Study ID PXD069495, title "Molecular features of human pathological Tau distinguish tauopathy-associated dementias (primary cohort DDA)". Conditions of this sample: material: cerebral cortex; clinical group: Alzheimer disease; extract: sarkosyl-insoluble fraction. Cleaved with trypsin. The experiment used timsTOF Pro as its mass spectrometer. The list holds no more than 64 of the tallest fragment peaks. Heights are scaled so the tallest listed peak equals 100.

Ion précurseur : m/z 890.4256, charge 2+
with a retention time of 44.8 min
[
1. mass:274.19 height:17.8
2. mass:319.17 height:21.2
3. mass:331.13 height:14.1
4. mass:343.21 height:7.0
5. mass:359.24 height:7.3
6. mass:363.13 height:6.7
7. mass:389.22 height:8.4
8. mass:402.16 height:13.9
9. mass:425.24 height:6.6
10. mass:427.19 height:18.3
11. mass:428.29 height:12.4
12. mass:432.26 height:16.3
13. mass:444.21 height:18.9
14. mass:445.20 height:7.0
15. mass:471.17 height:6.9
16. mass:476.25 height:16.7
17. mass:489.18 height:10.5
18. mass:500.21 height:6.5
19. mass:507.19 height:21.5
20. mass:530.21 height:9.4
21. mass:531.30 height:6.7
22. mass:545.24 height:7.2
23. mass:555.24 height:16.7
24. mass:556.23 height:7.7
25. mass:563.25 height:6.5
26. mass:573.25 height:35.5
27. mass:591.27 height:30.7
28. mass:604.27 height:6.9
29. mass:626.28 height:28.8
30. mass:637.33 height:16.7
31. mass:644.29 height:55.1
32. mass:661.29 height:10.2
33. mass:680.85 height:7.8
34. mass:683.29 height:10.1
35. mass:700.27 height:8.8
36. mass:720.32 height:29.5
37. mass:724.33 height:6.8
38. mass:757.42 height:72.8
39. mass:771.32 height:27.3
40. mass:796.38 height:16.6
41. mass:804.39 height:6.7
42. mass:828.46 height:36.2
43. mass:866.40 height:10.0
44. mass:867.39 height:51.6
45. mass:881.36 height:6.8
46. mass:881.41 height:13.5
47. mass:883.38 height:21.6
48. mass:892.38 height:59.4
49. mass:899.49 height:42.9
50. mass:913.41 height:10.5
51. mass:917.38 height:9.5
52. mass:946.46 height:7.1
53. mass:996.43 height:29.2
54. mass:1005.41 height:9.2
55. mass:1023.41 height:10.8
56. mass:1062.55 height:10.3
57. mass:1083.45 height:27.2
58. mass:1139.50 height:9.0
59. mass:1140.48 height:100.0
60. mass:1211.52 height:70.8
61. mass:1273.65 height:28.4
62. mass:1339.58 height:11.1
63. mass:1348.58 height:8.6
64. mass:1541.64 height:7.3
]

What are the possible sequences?
TSC[Propionamide]GSPNYAAPEVISGR (near certain, 99%)

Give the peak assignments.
[(319.17, "y3"), (363.13, "b3"), (432.26, "y4"), (489.18, "b5-H2O"), (507.19, "b5"), (637.33, "y12 2+"), (680.85, "y13 2+"), (700.27, "b7-H2O"), (757.42, "y7"), (796.38, "y15 2+"), (828.46, "y8"), (881.36, "b8"), (881.41, "precursor-H2O 2+"), (899.49, "y9"), (1005.41, "b10-H2O"), (1023.41, "b10"), (1062.55, "y10"), (1273.65, "y12"), (1348.58, "b13")]

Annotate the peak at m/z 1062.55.
That's y10 at m/z 1062.55, in other words the last 10 residues (YAAPEVISGR), charge 1+.

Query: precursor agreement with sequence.
The computed m/z is 890.4202; the error is therefore +6.1 ppm.